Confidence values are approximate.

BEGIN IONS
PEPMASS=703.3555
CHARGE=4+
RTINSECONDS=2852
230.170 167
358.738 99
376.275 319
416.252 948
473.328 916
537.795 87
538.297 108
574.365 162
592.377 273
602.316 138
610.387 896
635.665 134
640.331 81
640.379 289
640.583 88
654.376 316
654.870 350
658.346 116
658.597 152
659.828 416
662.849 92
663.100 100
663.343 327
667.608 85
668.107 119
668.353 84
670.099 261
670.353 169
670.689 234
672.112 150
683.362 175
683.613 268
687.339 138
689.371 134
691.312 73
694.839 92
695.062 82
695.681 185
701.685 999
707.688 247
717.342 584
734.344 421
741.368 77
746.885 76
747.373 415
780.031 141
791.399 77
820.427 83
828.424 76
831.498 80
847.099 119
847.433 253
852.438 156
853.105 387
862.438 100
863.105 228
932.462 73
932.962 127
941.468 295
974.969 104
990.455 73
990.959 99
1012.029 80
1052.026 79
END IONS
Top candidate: (+229.16)-K(+229.16)EDNEEDDNK(+229.16)T(+79.97)DHPK(+229.16)
Conf.: 99%
Chemical formula: C104[13C]16H193N26[15N]4O44P | Calculated monoisotopic mass: 2809.3943 Da | Matched intensity: 47% | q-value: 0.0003 | Source protein: Heat shock protein 90 (PF3D7_0708400, Q8IC05) | Position in protein: 262-276 | Protein's organism: Plasmodium falciparum | Order taken from the database: K1-E2, N4-E5, N9-K10, T11-D12
Peaks accounted for: whole tag (230.170), b2^2 (358.738), y1 (376.275), b3^2 (416.252), y2 (473.328), b5^2 (537.795), b5^2 13C (538.297), y3-H2O (592.377), b6^2 (602.316), y3 (610.387), b10^3 (635.665), y7-H3PO4^2 (640.379), b7^2 (659.828), y7^2 (689.371), b8^2 (717.342), b12^3 (734.344), y8^2 (746.885), b13^3 (780.031), b3 (831.498), y12-H3PO4^2 (941.468), y12^2 (990.455), y12^2 13C (990.959), b12-H3PO4^2 (1052.026)

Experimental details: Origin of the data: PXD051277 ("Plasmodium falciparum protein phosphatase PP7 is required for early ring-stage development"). The sample comes from Plasmodium falciparum 3D7. Sample details: strain: 3D7 DiCre PP7-HA:loxP; material: schizonts (saponin-lysed parasite pellet); medium: RPMI 1640 with Albumax II in human erythrocytes; extract: SMOAC phosphopeptide enrichment, basic reversed-phase fractionation; tmt channels: vehicle (DMSO) vs rapamycin-induced PP7 disruption, 5 each; fraction: fraction 4. Digestion enzyme: trypsin. The mass spectrometer used was Orbitrap Eclipse, with CID as the fragmentation method.